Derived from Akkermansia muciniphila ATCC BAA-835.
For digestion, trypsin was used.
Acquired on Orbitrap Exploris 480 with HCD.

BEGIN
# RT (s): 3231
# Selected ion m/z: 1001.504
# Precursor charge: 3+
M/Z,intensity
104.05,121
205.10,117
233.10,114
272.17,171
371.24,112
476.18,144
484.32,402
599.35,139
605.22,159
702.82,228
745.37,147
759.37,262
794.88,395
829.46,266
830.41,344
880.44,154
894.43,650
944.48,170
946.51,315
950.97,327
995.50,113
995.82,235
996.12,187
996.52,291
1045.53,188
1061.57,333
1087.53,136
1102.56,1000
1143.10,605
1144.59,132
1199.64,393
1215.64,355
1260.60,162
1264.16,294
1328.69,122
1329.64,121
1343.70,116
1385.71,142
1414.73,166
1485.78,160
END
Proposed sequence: MTNEELYMVRHLAAQIGTDMVDIVPR 99%
Calculated mass: 3001.4824 Da; Share of listed intensity explained: 87%; Source protein: Ferredoxin (Amuc_1611, B2ULY7); Protein's organism: Akkermansia muciniphila; Precursor neutral mass: 3001.490 Da
Annotation: 104.05: immonium M, 205.10: a(2), 233.10: b(2), 272.17: y(2), 371.24: y(3), 476.18: b(4), 484.32: y(4), 599.35: y(5), 605.22: b(5), 702.82: b(11)++, 759.37: b(12)++, 794.88: b(13)++, 829.46: y(7), 830.41: b(14)++, 894.43: b(15)++, 944.48: y(8), 946.51: y(17)++, 950.97: b(16)++, 995.50: p-H2O+++, 995.82: p-NH3+++, 1045.53: y(9), 1061.57: y(19)++, 1102.56: y(10), 1143.10: y(20)++, 1199.64: y(21)++, 1215.64: y(11), 1264.16: y(22)++, 1328.69: y(23)++, 1343.70: y(12), 1385.71: y(24)++, 1414.73: y(13), 1485.78: y(14)